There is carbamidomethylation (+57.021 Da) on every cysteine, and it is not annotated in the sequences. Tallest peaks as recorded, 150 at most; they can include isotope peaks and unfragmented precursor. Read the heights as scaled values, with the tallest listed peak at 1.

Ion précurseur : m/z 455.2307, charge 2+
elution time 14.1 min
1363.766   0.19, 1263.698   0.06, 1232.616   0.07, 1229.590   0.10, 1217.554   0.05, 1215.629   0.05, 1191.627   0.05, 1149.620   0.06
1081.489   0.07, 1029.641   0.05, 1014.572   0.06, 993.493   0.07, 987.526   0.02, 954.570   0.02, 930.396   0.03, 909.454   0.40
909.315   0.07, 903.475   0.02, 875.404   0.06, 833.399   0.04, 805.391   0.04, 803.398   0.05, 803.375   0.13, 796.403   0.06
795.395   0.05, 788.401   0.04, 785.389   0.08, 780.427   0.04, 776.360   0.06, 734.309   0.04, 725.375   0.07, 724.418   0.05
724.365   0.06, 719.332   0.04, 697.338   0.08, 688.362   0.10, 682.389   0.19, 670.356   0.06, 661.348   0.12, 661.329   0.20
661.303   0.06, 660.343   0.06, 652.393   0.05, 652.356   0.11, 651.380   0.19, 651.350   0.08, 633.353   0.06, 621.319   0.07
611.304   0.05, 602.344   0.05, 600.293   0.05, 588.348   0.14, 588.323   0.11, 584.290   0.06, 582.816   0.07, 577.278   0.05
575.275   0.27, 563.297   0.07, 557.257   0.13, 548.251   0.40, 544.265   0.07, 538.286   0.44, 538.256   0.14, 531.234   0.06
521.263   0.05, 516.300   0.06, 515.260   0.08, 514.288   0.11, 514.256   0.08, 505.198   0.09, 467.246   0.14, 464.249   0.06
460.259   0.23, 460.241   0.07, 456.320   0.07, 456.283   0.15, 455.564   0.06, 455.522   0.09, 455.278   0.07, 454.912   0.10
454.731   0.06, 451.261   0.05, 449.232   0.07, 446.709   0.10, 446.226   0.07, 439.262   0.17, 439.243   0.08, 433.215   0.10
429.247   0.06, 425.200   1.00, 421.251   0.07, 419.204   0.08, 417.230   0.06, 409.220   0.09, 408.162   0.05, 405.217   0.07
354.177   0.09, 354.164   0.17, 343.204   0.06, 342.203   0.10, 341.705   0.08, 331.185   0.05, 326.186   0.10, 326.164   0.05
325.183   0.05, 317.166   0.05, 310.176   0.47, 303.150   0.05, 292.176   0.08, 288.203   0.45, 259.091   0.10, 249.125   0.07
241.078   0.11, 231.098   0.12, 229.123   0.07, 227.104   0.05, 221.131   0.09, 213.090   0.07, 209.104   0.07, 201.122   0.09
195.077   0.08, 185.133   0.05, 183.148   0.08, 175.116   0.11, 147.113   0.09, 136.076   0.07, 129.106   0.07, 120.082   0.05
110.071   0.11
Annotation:
136.076 → imm(Y)
147.113 → y1
231.098 → a2
241.078 → b2-H2O
259.091 → b2
310.176 → y2
326.186 → y5++
342.203 → internal-LID
354.164 → b3-H2O
425.200 → y3
446.226 → precursor-H2O++
446.709 → precursor-NH3++
467.246 → b4-H2O
521.263 → y4-NH3
538.286 → y4
600.293 → b5
633.353 → y5-H2O
651.380 → y5
909.454 → precursor
Candidates, best first:
  EELIDYK 0.95
Backbone bonds with an ion: 5 of 6
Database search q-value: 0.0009
Neutral mass: 908.447 Da
Order taken from the database: none

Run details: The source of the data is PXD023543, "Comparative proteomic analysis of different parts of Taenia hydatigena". The sample under study is from Taenia hydatigena. Peptides were generated by digestion with trypsin. Instrument for these spectra: TripleTOF 5600.